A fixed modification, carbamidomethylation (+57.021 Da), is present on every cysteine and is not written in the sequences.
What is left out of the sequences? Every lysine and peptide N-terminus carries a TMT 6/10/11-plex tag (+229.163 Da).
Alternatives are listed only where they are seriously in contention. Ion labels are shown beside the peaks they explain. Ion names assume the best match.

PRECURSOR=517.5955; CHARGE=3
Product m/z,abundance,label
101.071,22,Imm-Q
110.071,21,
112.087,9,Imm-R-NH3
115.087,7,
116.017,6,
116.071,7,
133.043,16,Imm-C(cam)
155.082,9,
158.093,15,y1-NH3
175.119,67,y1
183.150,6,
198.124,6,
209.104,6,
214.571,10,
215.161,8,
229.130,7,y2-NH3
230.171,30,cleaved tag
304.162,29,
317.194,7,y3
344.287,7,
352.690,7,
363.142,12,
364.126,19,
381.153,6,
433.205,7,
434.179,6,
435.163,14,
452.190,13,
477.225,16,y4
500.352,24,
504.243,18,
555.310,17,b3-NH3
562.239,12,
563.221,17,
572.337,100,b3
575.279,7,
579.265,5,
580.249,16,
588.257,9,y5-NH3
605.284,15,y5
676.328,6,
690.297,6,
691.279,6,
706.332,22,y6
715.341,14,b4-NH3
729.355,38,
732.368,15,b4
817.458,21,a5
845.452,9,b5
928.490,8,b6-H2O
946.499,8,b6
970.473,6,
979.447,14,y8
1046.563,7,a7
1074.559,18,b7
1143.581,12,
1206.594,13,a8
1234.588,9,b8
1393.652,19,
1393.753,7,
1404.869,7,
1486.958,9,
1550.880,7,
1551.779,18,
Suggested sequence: RADCLTQCAAR [99%]
Formula: C58[13C]4H108N21[15N]O20S2
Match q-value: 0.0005
Organism: Homo sapiens
Observed mass: 1549.765 Da

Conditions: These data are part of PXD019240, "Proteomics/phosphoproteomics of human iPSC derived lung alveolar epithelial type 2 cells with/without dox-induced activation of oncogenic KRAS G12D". Sample organism: Homo sapiens. enzyme=trypsin. Which instrument? Q Exactive HF-X. The peak lists were processed by MaxQuant, which moves fragments of known charge to their 1+ m/z.